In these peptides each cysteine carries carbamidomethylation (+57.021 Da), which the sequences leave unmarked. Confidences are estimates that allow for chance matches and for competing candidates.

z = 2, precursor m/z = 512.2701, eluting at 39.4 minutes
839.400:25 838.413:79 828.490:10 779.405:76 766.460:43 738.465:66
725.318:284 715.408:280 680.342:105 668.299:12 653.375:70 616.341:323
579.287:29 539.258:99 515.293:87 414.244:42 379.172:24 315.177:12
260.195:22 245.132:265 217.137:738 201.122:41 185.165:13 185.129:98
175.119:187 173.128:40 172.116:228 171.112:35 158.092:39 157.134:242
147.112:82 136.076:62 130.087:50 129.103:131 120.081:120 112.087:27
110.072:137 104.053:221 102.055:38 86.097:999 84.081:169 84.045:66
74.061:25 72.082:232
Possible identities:
#1 MLVTTVGM(+15.99)R	very strong
Modified residues: oxidation on M8
Chemical formula: C42H78N12O13S2
Theoretical neutral mass: 1022.5253 Da
Precursor mass error: +0.4 ppm
Bond coverage: 5 of 8
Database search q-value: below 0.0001
Measured neutral mass: 1022.526 Da
Residues whose order the peaks leave open: M1-L2, T5-V6, G7-M8
Fragment annotation:
839.400:25 [unassigned] 838.413:79 [unassigned] 828.490:10 [y8-CH4SO] 779.405:76 [y7] 766.460:43 [unassigned] 738.465:66 [unassigned]
725.318:284 [unassigned] 715.408:280 [y7-CH4SO] 680.342:105 [y6] 668.299:12 [unassigned] 653.375:70 [unassigned] 616.341:323 [y6-CH4SO]
579.287:29 [y5] 539.258:99 [unassigned] 515.293:87 [y5-CH4SO] 414.244:42 [y4-CH4SO] 379.172:24 [y3] 315.177:12 [y3-CH4SO]
260.195:22 [unassigned] 245.132:265 [b2] 217.137:738 [a2] 201.122:41 [internal-VT] 185.165:13 [unassigned] 185.129:98 [unassigned]
175.119:187 [y1] 173.128:40 [internal-VT-CO] 172.116:228 [unassigned] 171.112:35 [unassigned] 158.092:39 [y1-NH3] 157.134:242 [unassigned]
147.112:82 [unassigned] 136.076:62 [unassigned] 130.087:50 [unassigned] 129.103:131 [unassigned] 120.081:120 [unassigned] 112.087:27 [Imm-R-NH3]
110.072:137 [unassigned] 104.053:221 [Imm-M] 102.055:38 [unassigned] 86.097:999 [Imm-L/I] 84.081:169 [unassigned] 84.045:66 [unassigned]
74.061:25 [Imm-T] 72.082:232 [Imm-V]

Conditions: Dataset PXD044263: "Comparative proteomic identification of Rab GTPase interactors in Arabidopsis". The sample material stems from Arabidopsis thaliana. Sample details: strain: Col-0; material: roots; treatment: naphthyl acetic acid; dose: 5 µM; time: 3 days after treatment (17 days growth); medium: 0.3x Murashige and Skoog, 1% sucrose, liquid; extract: anti-GFP co-immunoprecipitation of crosslinked microsomes. Proteins were subjected to digestion with trypsin. The experiment used Q Exactive as its mass spectrometer.